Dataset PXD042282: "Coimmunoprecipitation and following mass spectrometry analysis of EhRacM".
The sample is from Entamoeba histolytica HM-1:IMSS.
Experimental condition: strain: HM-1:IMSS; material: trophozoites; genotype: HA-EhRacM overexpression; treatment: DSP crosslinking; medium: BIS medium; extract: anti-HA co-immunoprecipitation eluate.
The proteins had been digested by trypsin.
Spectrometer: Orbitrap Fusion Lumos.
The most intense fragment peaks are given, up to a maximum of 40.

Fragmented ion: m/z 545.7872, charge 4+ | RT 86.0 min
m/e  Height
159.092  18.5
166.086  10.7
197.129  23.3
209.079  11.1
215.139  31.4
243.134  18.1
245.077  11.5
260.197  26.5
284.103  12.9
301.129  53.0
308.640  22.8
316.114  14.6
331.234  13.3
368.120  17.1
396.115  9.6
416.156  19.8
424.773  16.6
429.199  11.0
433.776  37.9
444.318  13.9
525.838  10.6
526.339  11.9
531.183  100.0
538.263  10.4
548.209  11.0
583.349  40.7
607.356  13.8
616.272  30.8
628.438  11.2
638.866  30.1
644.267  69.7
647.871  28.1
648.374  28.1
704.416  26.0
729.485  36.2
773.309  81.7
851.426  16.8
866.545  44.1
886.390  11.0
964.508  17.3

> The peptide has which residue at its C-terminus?
Lysine (K).

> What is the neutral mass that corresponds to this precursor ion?
A neutral mass of 2179.120 Da follows from (m/z − 1.00728) × 4.

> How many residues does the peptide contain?
Number of residues: 19.

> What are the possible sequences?
YHDDIELEDAIHTAILALK, probability 0.99

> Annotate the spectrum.
ion	m/z
y2	260.197
y3	331.234
y4	444.318
y6	628.438
y7	729.485
y8	866.545
y8(2+)	433.776
y10(2+)	525.838
y11(2+)	583.349
y12(2+)	647.871
y13(2+)	704.416
b2	301.129
b3	416.156
b4	531.183
b5	644.267
b6	773.309
b7	886.390
y8-H2O(2+)	424.773
y12-H2O(2+)	638.866
a5	616.272
int(IE-CO)	215.139
int(IE)	243.134
int(ED)	245.077
int(EDA)	316.114
int(HDD)	368.120
int(LEDA)	429.199
y10(2+) 13C	526.339
y12(2+) 13C	648.374